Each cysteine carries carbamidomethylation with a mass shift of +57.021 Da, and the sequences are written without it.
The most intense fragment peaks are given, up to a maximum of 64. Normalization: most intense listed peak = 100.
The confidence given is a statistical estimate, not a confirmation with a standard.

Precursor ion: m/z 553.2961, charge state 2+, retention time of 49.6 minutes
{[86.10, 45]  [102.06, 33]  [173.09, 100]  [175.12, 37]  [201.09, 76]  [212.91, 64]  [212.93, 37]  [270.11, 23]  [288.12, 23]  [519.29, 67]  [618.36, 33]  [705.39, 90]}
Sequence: AESLSVGLSSR (99%)
Chemical formula: C45H80N14O18
Precursor mass error: +0.1 ppm
Intensity explained: 84%
Backbone bonds with an ion: 6 of 10
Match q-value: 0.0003
Residues the ladder does not order: A1-E2, G7-S10
Peak labels: Imm-L/I (86.10), Imm-E (102.06), a2 (173.09), y1 (175.12), b2 (201.09), b3-H2O (270.11), b3 (288.12), y5 (519.29), y6 (618.36), y7 (705.39)

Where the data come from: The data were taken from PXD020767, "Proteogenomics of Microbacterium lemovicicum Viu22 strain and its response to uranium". Derived from Microbacterium sp. LEw-1055. Recorded for this sample: strain: Viu22. Cleaved with trypsin. Instrument for these spectra: Q Exactive HF.